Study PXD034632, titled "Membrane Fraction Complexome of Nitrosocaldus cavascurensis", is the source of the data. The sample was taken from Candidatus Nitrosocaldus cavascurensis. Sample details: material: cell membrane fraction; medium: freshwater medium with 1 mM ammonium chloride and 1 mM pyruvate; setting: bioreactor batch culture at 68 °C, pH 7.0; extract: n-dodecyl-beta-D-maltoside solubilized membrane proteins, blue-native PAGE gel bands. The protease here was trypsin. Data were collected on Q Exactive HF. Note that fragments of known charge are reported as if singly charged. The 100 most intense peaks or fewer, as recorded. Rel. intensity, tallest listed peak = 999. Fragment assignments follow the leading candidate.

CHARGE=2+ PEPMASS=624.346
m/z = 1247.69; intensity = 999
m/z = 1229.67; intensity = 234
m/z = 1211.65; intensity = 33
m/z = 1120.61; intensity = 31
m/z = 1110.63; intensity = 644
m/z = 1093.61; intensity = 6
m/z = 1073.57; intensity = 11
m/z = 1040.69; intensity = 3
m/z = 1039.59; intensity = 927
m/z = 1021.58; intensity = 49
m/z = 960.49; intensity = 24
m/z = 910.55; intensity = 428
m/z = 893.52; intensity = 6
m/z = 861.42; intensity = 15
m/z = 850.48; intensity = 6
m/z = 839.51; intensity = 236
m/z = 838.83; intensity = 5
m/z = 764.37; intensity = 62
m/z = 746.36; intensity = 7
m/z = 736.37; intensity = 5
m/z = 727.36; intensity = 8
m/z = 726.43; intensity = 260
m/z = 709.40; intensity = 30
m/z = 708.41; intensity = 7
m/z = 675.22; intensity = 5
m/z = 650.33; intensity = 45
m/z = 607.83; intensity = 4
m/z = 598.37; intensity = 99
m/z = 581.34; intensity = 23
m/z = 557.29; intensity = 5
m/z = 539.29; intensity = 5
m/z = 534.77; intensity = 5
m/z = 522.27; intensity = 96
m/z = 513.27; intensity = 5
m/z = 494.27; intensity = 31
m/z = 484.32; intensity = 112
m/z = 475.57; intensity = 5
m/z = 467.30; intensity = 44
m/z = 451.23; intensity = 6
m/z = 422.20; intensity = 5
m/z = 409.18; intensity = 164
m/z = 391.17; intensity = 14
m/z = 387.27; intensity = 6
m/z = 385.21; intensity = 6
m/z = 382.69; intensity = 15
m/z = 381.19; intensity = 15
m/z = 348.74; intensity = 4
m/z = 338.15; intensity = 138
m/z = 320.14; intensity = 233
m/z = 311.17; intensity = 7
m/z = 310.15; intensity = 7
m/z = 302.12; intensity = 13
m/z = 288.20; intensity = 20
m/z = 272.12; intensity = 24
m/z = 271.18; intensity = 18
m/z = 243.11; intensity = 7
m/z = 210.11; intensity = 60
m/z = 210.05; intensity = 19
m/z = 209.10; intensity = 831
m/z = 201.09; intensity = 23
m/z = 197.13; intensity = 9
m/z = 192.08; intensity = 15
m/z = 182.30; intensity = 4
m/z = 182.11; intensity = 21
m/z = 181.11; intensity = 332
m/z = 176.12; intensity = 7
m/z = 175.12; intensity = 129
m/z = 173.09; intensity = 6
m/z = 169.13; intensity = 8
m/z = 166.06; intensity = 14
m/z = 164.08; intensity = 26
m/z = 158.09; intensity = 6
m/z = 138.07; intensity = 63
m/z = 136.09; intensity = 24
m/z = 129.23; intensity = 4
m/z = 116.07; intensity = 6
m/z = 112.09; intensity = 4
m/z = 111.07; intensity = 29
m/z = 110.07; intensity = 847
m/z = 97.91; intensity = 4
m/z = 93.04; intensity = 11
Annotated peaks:
1247.69 p
1039.59 y9
110.07 Imm-H
209.10 b2
1110.63 y10
910.55 y8
181.11 a2
726.43 y6
839.51 y7
320.14 b3-H2O
409.18 b4
338.15 b3
175.12 y1
484.32 y4
598.37 y5
522.27 b5
764.37 b7
210.11 b2 M+1
1021.58 y9-H2O
650.33 b6
467.30 y4-NH3
494.27 a5
709.40 y6-NH3
111.07 Imm-H M+1
960.49 b9
272.12 internal-AEA
201.09 internal-AE
581.34 y5-NH3
182.11 a2 M+1
288.20 y2
271.18 y2-NH3
381.19 a4
382.69 b7++
861.42 b8
391.17 b4-H2O
1073.57 b10
197.13 internal-PV
169.13 internal-PV-CO
243.11 internal-QN
176.12 y1 M+1
746.36 b7-H2O
310.15 a3
311.17 internal-NPV
173.09 internal-AE-CO
158.09 y1-NH3
1093.61 y10-NH3
385.21 internal-AEAI
387.27 y3
893.52 y8-NH3
422.20 b8-H2O++
736.37 a7
112.09 Imm-R-NH3
ID: HAEAIQNPVIR (confidence 99%)
PTMs: none; Formula: C54H90N18O16; Calculated monoisotopic mass: 1246.6782 Da; Intensity explained: 93%; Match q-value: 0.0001; Taxon: Candidatus Nitrosocaldus; Precursor neutral mass: 1246.677 Da